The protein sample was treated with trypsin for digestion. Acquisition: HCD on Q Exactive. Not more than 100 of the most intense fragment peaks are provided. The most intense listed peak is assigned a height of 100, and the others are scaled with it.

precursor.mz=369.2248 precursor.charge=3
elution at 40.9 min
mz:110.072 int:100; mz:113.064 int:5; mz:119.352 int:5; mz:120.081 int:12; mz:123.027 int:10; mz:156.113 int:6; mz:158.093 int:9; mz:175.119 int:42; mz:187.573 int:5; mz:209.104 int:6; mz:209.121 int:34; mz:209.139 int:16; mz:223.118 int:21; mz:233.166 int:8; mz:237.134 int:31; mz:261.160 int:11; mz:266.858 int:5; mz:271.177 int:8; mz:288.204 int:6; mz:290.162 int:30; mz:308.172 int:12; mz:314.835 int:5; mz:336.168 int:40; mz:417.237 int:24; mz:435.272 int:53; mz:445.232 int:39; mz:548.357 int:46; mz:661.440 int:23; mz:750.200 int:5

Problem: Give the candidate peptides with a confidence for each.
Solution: HVAHLLFLR [0.99]

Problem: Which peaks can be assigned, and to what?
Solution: 110.072 -> imm. H | 120.081 -> imm. F | 158.093 -> y1-NH3+ | 175.119 -> y1+ | 209.104 -> internal AH | 209.139 -> a2+ | 223.118 -> b4++ | 233.166 -> internal LF-CO | 237.134 -> b2+ | 261.160 -> internal LF | 271.177 -> y2-NH3+ | 288.204 -> y2+ | 290.162 -> b3-H2O+ | 308.172 -> b3+ | 417.237 -> a4+ | 435.272 -> y3+ | 445.232 -> b4+ | 548.357 -> y4+ | 661.440 -> y5+

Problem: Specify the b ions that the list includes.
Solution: b2, b3 and b4.

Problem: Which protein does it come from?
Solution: Alpha-1-acid glycoprotein 2 (ORM2, P19652), residues 115 to 123.